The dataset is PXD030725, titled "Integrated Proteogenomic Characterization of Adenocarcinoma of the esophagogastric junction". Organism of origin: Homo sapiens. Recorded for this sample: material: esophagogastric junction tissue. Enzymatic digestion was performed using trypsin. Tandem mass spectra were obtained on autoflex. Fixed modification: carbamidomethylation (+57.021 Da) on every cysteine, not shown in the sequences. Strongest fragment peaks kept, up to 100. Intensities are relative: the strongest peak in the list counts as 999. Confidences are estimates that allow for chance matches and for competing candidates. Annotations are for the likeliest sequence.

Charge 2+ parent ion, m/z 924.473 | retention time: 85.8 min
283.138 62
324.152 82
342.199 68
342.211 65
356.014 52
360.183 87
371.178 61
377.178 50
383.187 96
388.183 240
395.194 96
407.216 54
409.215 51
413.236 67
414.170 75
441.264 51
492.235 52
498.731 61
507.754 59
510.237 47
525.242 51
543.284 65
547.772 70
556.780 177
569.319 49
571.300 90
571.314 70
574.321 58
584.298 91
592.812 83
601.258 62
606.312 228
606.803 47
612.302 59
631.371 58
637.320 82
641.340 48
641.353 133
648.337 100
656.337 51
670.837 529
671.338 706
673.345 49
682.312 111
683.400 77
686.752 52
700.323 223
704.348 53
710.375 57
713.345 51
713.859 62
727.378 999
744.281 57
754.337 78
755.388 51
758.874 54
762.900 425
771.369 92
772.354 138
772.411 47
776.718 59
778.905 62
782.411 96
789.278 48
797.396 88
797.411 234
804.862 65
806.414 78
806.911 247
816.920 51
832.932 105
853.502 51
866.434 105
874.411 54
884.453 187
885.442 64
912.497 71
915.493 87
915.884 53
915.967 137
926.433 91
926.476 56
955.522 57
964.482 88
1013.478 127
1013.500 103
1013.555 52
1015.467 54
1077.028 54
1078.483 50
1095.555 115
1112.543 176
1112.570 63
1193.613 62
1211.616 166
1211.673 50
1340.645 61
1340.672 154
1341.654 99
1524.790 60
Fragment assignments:
y3 +SAF	324.15
y4 +A	395.19
y6 +EL	637.32
y9 +EVV	964.48
b4	388.18
b7 +PSQ	700.32
b8 +A	771.37
b9 +I	884.45
b10 +E	1013.50
b11 +V	1112.57
b12 +V	1211.62
b13 +E	1340.67
b15 +LA	1524.79
y4-H2O	377.18
b3-H2O	283.14
b7-H2O	682.31
b8-NH3	754.34
b9-H2O	866.43
b12-H2O	1193.61
parent-NH3(2+)	915.97
Candidate peptides:
1. VSNSPSQAIEVVELASAF	very high, 99%
Modifications: none
Chemical formula: C81H130N20O29
From protein: Small ribosomal subunit protein mS39 (PTCD3, Q96EY7)
Protein's organism: Homo sapiens
Cleavage: one end was not made by the enzyme